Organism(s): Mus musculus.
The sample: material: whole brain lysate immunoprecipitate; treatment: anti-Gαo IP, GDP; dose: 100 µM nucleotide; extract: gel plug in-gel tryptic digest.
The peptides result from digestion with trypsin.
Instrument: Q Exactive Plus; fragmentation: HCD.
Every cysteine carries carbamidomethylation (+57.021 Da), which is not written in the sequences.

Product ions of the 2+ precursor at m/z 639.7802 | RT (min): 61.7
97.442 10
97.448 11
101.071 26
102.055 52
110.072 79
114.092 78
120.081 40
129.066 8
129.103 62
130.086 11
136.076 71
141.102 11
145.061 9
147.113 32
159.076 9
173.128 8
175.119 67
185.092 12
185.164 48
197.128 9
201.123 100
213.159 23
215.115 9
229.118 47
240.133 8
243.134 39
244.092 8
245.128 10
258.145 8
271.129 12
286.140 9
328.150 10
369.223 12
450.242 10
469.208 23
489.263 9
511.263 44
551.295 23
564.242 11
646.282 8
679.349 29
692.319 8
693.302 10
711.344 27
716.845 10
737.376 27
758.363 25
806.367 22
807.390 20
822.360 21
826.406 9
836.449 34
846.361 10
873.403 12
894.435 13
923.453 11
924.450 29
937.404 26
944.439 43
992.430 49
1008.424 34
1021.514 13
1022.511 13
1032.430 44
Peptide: [Acetyl]-VEGELEEM[Oxidation]ER - very weak
Ion assignments:
* 114.09 = a1
* 175.12 = y1
* 102.06 = immonium E
* 243.13 = a2
* 1008.42 = y8
* 758.36 = y6-CH4SO
* 822.36 = y6
* 271.13 = b2
* 328.15 = b3